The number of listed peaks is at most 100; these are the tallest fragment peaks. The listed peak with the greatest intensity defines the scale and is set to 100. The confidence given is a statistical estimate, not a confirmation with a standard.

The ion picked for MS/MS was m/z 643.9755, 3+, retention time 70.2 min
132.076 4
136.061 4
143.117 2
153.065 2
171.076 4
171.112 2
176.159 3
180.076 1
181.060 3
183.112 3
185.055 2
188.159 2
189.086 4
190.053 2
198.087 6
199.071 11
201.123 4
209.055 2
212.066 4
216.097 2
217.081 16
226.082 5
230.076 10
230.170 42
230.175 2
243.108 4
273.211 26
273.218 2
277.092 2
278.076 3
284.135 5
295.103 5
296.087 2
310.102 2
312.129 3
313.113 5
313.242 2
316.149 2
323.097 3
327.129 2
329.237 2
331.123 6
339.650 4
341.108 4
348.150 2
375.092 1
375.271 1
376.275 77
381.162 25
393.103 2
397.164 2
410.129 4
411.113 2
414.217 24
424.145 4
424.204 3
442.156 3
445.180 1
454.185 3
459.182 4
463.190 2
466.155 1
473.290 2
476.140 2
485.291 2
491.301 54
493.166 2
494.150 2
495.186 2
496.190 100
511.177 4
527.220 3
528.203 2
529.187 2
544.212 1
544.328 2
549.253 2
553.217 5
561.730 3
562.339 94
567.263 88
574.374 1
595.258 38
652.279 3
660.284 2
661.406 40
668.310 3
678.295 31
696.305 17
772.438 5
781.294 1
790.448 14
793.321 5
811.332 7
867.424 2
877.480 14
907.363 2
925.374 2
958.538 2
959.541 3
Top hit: (tmt)-C(triox)DVTDNQSEVADK(tmt)
Confidence: 90%
Modifications: a TMT 6/10/11-plex tag on the N-terminus, trioxidation on C1 and a TMT 6/10/11-plex tag on K13
Molecular formula: C71[13C]8H130N18[15N]2O33S
Monoisotopic mass: 1928.9039 Da
Precursor mass error: +0.4 ppm
Intensity explained: 78%
Protein: Nuclear pore complex protein Nup93 (NUP93, Q8N1F7)
Neutral mass: 1928.905 Da
Assigned peaks: 143.12 -> int. VA-28, 171.11 -> int. VA, 183.11 -> int. VT-18, 189.09 -> int. TD-28, 198.09 -> int. QS-18, 199.07 -> int. TD-18, 201.12 -> int. VT, 216.10 -> int. QS, 217.08 -> int. TD, 230.08 -> int. DN, 230.17 -> tag ion, 243.11 -> int. NQ, 313.11 -> int. TDN-18, 316.15 -> int. DVT, 331.12 -> int. TDN, 376.28 -> y1, 381.16 -> b1, 459.18 -> int. TDNQ, 473.29 -> y2-18, 491.30 -> y2, 496.19 -> b2, 544.33 -> y3-18, 562.34 -> y3, 567.26 -> a3, 595.26 -> b3, 661.41 -> y4, 668.31 -> a4, 678.30 -> b4-18, 696.31 -> b4, 772.44 -> y5-18, 790.45 -> y5, 793.32 -> b5-18, 811.33 -> b5, 877.48 -> y6, 907.36 -> b6-18, 925.37 -> b6

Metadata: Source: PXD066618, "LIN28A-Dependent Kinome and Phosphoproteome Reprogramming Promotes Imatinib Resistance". Sample source (organism): Homo sapiens. Experimental condition: material: cells; medium: IMDM with GlutaMAX and 10% fetal bovine serum; extract: pSer/pThr phosphopeptides (Ti4+-IMAC). Proteins were proteolysed with trypsin. Note that the data were acquired on Q Exactive Plus with HCD fragmentation.